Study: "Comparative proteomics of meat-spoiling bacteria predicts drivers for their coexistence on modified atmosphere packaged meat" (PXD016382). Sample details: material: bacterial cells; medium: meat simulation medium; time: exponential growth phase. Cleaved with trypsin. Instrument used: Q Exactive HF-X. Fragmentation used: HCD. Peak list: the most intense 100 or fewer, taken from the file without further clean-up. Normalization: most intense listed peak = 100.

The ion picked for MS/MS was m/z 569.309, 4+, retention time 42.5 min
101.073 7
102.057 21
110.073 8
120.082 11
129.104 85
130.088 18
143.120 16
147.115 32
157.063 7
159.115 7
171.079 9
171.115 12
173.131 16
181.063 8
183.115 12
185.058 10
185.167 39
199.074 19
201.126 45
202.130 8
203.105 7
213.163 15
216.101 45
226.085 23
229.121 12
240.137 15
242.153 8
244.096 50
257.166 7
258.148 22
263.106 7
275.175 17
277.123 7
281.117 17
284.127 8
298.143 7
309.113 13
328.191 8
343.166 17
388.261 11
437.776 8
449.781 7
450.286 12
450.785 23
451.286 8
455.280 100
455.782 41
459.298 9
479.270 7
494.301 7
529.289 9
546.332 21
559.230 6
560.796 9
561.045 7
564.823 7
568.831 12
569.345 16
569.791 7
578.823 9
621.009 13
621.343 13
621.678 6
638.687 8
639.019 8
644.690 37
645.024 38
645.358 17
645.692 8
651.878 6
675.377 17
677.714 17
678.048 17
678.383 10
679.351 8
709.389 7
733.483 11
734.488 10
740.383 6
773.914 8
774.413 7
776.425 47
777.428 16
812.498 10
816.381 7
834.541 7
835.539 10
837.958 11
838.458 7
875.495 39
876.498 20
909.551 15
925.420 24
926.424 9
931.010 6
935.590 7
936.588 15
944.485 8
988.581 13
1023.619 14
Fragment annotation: y1-H2O (129.10) | b2 (244.10) | y7 (776.43) | a2 (216.10) | y8 (875.50) | y18^3 iso1 (645.02) | y18^3 (644.69) | y1 (147.12) | b2-H2O (226.09) | y2-NH3 (258.15) | immonium E (102.06) | y5 (546.33) | y8 iso1 (876.50) | y1-NH3 (130.09) | y2 (275.18) | y19^3 iso1 (678.05) | y18^3 iso2 (645.36) | y19^3 (677.71) | b3 (343.17) | y6 (675.38) | y7 iso1 (777.43) | y9 (988.58) | y17^3 (621.01) | y17^3 iso1 (621.34) | y15^2 (837.96) | y3 (388.26) | y19^3 iso2 (678.38) | y4 (459.30) | y14^2 (773.91) | y18^3 iso3 (645.69) | y2-H2O (257.17) | y14^2 iso1 (774.41) | y15^2 iso1 (838.46) | immonium Q (101.07) | y13^2 (709.39) | y12^2 (651.88) | y17^3 iso2 (621.68) | y17^2 (931.01)
Proposed sequence: NEVASVKEDGEKIVTESALQK
Posterior probability: 99%
Runners-up: none
Calculated monoisotopic mass: 2273.1751 Da | Share of listed intensity explained: 48% | Bond coverage: 16 of 20 | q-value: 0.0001 | Protein's organism: Carnobacterium divergens | Observed mass: 2273.207 Da | Residues the ladder does not order: N1-E2, S5-V6, G10-K12